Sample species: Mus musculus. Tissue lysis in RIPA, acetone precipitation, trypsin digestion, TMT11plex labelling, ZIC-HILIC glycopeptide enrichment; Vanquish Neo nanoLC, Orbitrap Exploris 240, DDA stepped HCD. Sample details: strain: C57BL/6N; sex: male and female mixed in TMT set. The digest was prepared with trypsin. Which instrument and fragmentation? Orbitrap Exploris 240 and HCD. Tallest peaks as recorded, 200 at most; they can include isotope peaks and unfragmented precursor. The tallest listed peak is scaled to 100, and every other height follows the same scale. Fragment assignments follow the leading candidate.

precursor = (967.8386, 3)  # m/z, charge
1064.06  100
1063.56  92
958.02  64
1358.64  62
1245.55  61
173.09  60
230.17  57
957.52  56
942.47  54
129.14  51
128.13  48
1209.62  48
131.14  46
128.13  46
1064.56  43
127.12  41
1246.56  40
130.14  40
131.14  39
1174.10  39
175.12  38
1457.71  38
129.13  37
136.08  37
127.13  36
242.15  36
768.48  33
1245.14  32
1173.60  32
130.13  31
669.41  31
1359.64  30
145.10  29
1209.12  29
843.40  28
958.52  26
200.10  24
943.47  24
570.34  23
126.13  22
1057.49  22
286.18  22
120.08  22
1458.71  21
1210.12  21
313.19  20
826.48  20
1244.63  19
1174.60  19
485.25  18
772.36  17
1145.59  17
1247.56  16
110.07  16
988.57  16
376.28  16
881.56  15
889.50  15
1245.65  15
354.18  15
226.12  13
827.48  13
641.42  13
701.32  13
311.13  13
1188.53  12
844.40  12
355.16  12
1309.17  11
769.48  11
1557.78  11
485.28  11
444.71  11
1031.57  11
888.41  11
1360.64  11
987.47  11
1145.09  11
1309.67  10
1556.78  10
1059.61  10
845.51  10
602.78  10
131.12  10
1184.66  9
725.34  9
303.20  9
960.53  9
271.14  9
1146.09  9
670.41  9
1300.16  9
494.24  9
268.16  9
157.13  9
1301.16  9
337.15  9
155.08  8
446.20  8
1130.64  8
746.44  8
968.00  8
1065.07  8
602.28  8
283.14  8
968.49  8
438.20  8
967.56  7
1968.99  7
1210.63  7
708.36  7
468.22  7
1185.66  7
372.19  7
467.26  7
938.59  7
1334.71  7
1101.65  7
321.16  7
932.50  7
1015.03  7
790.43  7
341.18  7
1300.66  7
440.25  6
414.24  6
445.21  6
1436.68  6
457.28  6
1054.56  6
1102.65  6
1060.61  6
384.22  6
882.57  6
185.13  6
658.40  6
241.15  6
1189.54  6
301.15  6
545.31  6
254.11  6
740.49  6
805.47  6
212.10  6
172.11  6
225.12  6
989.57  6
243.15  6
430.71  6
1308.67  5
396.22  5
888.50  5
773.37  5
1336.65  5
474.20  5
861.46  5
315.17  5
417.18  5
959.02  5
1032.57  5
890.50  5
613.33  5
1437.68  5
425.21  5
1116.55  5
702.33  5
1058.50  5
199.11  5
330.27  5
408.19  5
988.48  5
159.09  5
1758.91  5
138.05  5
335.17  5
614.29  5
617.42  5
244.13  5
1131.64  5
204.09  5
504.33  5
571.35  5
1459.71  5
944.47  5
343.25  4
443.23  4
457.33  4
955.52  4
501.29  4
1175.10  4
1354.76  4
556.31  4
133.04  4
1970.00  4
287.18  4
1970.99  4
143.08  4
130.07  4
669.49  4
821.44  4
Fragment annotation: y1 +R 175.12; y3 +FY 485.25; y4 +E 614.29; y5 +S 701.32; y6 +A 772.36; y7 +A 843.40; y8 +V 942.47; y9 +D 1057.49; y10 +M 1188.53; y11 +G 1245.55; y12 +I 1358.64; y13 +V 1457.71; y14 +V 1556.78; y15++ +K[TMT6plex] 957.52; y16++ +D 1015.03; y17++ +P 1063.56; y18++ +Y 1145.09; y19++ +G 1173.60; y21++ +AA 1244.63; y22++ +Q 1308.67; b2 +TA 173.09; b3 +I 286.18; b4 +Q 414.24; b5 +A 485.28; b6 +A 556.31; b7 +G 613.33; b22++ 1209.12; y2-NH3 321.16; y3-NH3 468.22; y17-H2O++ 1054.56; y22-NH3++ 1300.16; b2-H2O 155.08; b3-H2O 268.16; b4-H2O 396.22; b5-H2O 467.26; a2 145.10; a5 457.28; AA internal 143.08; AI-CO internal 157.13; QA-CO internal 172.11; AI internal 185.13; QA internal 200.10; IQ internal 242.15; QAA internal 271.14; AIQ internal 313.19; AIQA internal 384.22; IGMD internal 417.18; K[TMT6plex]V internal 457.33; PDK[TMT6plex] internal 570.34; PDK[TMT6plex]V internal 669.41; K[TMT6plex]VVI internal 669.49; PDK[TMT6plex]VV internal 768.48; PDK[TMT6plex]VVI internal 881.56; Imm-F 120.08; Imm-Y 136.08; whole tag 230.17; reporter ion 126.13; reporter ion 127.12; reporter ion 127.13; reporter ion 128.13; reporter ion 128.13; reporter ion 129.13; reporter ion 129.14; reporter ion 130.13; reporter ion 130.14; reporter ion 131.14; reporter ion 131.14; IQ internal isotope 243.15; b3 isotope 287.18; PDK[TMT6plex] internal isotope 571.35; PDK[TMT6plex]V internal isotope 670.41; y5 isotope 702.33; PDK[TMT6plex]VV internal isotope 769.48; y6 isotope 773.37; y7 isotope 844.40; PDK[TMT6plex]VVI internal isotope 882.57; y8 isotope 943.47; y8 2nd isotope 944.47; y15++ isotope 958.02; y15++ 2nd isotope 958.52; y15++ 3rd isotope 959.02; y9 isotope 1058.50; y17++ isotope 1064.06; y17++ 2nd isotope 1064.56; y17++ 3rd isotope 1065.07; y18++ isotope 1145.59; y18++ 2nd isotope 1146.09; y19++ isotope 1174.10; y19++ 2nd isotope 1174.60; y19++ 3rd isotope 1175.10; y10 isotope 1189.54; b22++ isotope 1209.62; b22++ 2nd isotope 1210.12; b22++ 3rd isotope 1210.63; y21++ isotope 1245.14; y21++ 2nd isotope 1245.65; y11 isotope 1246.56; y11 2nd isotope 1247.56; y22-NH3++ isotope 1300.66; y22-NH3++ 2nd isotope 1301.16; y22++ isotope 1309.17; y22++ 2nd isotope 1309.67; y12 isotope 1359.64; y12 2nd isotope 1360.64; y13 isotope 1458.71; y13 2nd isotope 1459.71; y14 isotope 1557.78
Candidate peptides:
1) TAIQAAGYPDK[TMT6plex]VVIGMDVAASEFYR - firm
Elemental formula: C128[13C]4H206N31[15N]O39S | Theoretical neutral mass: 2900.4945 Da | Precursor mass error: -0.2 ppm | Intensity explained: 77% | Protein match: Beta-enolase (Eno3, P21550) | Species: Mus musculus | Order taken from the database: T1-A2, F23-Y24